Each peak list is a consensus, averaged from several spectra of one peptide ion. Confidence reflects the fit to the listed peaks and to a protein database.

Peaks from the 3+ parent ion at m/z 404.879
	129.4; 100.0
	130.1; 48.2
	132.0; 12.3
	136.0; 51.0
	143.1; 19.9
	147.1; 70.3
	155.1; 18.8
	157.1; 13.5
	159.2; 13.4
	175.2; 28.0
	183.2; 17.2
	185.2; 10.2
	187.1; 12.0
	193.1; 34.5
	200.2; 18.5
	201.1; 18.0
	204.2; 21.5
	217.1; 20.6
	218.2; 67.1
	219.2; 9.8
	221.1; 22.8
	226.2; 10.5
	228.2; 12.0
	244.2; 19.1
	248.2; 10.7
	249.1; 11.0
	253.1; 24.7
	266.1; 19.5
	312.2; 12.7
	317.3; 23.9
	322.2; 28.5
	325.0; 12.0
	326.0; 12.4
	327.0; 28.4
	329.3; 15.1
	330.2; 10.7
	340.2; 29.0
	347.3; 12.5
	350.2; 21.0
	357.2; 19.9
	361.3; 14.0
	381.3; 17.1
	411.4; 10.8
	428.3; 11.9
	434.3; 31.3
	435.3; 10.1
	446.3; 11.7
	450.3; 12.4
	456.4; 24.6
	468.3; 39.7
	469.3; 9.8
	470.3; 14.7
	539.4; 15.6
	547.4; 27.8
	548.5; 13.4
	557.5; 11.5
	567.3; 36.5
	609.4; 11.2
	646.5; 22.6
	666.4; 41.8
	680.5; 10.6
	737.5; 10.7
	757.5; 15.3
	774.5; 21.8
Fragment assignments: 147.1 is y1, 218.2 is y2, 347.3 is y3, 434.3 is y4, 547.4 is y5, 646.5 is y6, 774.5 is y7, 456.4 is y8++, 557.5 is y10++, 187.1 is b2, 567.3 is b5, 666.4 is b6, 130.1 is y1-NH3, 200.2 is y2-H2O, 329.3 is y3-H2O, 159.2 is a2, 435.3 is y4 iso1, 548.5 is y5 iso1
Suggested sequence: VSDHQVLSEAK
P(correct): 99%
Modified residues: none
Calculated monoisotopic mass: 1211.6146 Da
Order taken from the database: none

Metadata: This sample is of Zea mays origin. Fragmented using HCD. Low-resolution MS/MS; allow 0.5 m/z on fragment masses.